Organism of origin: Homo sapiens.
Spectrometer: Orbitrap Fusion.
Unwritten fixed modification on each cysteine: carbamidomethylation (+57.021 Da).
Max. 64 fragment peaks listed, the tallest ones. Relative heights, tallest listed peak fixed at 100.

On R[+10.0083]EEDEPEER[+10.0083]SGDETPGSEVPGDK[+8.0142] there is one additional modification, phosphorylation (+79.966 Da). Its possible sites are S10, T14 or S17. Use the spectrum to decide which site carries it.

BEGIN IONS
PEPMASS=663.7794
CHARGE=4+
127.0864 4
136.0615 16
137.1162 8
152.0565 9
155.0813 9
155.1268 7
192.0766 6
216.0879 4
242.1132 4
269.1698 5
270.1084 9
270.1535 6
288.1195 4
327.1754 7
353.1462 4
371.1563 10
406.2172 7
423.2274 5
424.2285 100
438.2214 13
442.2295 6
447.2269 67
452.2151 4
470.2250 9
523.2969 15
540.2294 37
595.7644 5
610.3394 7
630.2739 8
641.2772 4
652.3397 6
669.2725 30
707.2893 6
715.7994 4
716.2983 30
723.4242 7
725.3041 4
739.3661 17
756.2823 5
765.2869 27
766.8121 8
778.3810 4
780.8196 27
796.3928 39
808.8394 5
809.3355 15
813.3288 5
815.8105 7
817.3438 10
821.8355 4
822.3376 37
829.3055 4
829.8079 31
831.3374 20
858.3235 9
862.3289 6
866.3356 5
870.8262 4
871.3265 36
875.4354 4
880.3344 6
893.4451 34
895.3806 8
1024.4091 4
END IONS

Modified at S10: R[+10.0083]EEDEPEER[+10.0083]S[+79.9663]GDETPGSEVPGDK[+8.0142]. S10 fits b12²⁺ at 765.2869 and b13²⁺ at 829.8079; the alternative, T14, fails to. On the basis of y9²⁺ at 447.2269, y8 at 796.3928 and y9 at 893.4451, the site that fits is S10, not S17.

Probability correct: 99%
Explained peaks:
ion	m/z
y1	155.1268
y2	270.1535
y3	327.1754
y4	424.2285
y5	523.2969
y6	652.3397
y7	739.3661
y8	796.3928
y9	893.4451
y9²⁺	447.2269
b4	540.2294
b5	669.2725
b8	1024.4091
b9²⁺	595.7644
b12²⁺	765.2869
b13²⁺	829.8079
b14²⁺	880.3344
y1-H2O	137.1162
y4-H2O	406.2172
y8-H2O	778.3810
y9-H2O	875.4354
y9-H2O²⁺	438.2214
b10-H3PO4²⁺	630.2739
b12-H3PO4²⁺	716.2983
b12-H2O²⁺	756.2823
b13-H3PO4²⁺	780.8196
b14-H3PO4²⁺	831.3374
b14-H2O²⁺	871.3265
a5	641.2772
int PG-CO	127.0864
int PG	155.0813
int PGS	242.1132
int PGD	270.1084
int PGSE	371.1563
int PGSEV	470.2250